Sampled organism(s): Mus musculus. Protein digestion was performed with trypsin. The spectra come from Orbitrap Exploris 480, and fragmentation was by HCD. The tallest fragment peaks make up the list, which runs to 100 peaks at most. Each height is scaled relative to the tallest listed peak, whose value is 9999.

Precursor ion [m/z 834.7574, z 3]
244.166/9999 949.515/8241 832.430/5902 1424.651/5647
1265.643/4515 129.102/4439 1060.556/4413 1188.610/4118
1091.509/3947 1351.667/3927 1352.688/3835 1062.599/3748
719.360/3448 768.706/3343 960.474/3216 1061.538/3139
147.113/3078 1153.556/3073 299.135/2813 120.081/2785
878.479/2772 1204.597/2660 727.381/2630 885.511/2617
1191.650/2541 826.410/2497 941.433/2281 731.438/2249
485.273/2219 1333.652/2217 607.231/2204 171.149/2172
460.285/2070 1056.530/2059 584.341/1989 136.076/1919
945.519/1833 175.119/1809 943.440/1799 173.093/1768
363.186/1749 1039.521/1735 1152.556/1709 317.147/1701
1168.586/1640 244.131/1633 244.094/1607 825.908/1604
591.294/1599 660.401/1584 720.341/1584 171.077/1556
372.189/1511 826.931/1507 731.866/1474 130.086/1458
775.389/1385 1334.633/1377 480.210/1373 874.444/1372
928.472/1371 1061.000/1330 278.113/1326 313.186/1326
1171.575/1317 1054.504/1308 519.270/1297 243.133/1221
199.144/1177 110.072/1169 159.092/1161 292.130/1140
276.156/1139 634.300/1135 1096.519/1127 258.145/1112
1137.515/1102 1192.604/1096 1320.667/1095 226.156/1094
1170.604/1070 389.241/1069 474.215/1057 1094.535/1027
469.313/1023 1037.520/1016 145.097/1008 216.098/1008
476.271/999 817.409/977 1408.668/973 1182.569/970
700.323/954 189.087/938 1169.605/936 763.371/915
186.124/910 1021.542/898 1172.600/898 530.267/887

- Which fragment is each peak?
  147.113 y1
276.156 y2
389.241 y3
460.285 y4
960.474 y8
1091.509 y9
1204.597 y10
1333.652 y11
173.093 b2
244.131 b3
372.189 b4
485.273 b5
584.341 b6
928.472 b9
1056.530 b10
1169.605 b11
129.102 y1-H2O
130.086 y1-NH3
258.145 y2-H2O
943.440 y8-NH3
1192.604 y21-NH3++
1039.521 b10-NH3
145.097 a2
1170.604 b11 isotope

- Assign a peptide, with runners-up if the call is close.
  TAAQIVSEQQLELMQDQEALEK
Certainty: probable, 90%
Probable second peptide in the scan: STQYQDLLQDLSEK, 2+, precursor 834.41. Ions: b2 189.087, b3 317.147, y3 363.186, y4 476.271, b4 480.210, y6 719.360, y9 1060.556, y10 1188.610